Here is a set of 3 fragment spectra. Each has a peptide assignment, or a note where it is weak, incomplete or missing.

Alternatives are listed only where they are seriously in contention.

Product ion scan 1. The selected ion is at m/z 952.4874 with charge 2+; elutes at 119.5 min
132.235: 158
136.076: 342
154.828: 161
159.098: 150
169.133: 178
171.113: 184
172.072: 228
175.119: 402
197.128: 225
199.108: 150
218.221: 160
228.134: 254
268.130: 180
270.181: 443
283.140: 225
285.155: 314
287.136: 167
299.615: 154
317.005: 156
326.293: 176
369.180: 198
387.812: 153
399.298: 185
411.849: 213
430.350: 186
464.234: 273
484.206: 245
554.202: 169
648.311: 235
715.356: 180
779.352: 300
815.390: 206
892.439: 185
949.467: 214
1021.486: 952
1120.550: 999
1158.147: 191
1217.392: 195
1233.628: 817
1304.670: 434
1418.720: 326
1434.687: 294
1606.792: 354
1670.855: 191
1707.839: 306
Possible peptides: {"VPTSTNALVELMNMVER": "firm, 99%"}
Observed mass: 1902.960 Da
Labelled peaks: 175.119: y1 | 648.311: y5 | 779.352: y6 | 892.439: y7 | 1021.486: y8 | 1120.550: y9 | 1233.628: y10 | 1304.670: y11 | 1418.720: y12 | 1606.792: y14 | 1707.839: y15 | 197.128: b2 | 287.136: y2-NH3 | 169.133: a2 | 270.181: a3 | 171.113: internal-PT-CO | 199.108: internal-PT

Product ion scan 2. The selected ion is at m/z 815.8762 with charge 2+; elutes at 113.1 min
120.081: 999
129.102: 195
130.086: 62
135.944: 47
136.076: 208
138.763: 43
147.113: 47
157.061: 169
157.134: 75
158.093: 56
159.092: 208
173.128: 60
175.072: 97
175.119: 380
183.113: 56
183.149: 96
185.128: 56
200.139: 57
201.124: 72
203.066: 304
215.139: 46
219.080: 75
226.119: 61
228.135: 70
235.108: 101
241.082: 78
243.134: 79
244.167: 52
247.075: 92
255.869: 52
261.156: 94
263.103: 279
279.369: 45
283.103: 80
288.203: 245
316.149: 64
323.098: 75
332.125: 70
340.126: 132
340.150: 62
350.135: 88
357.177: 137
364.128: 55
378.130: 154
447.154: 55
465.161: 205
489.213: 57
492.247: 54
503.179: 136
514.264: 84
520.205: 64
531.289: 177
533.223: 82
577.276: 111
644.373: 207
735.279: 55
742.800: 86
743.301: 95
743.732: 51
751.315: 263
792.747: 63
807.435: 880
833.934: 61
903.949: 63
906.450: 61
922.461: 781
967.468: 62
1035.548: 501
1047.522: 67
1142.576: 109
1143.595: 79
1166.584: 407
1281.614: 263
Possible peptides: {"SDFDMLDYLNELR": "firm, 99%"}
Observed mass: 1629.738 Da
Labelled peaks: 175.119: y1 | 288.203: y2 | 531.289: y4 | 644.373: y5 | 807.435: y6 | 922.461: y7 | 1035.548: y8 | 1166.584: y9 | 1281.614: y10 | 203.066: b2 | 350.135: b3 | 465.161: b4 | 158.093: y1-NH3 | 514.264: y4-NH3 | 332.125: b3-H2O | 447.154: b4-H2O | 175.072: a2 | 200.139: internal-LN-CO | 215.139: internal-EL-CO | 219.080: internal-DM-CO | 228.135: internal-LN | 235.108: internal-DF-CO | 243.134: internal-EL | 247.075: internal-DM | 263.103: internal-DF | 357.177: internal-LNE | 378.130: internal-DFD | 120.081: imm F | 136.076: imm Y

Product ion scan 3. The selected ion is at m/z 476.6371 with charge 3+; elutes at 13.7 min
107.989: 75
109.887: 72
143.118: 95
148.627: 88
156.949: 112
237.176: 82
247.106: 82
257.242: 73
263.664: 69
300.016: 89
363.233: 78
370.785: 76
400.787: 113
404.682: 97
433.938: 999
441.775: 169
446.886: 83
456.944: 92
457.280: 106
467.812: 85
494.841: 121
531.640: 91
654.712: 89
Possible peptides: not identified
Observed mass: 1426.889 Da

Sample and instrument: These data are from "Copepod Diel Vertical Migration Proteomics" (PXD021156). Sample conditions: organism: Pleuromamma xiphias; material: whole body (single copepod); setting: open ocean, subtropical Atlantic, plankton tow. enzyme=trypsin. The peptide ions were fragmented by HCD; the mass spectrometer was Q Exactive.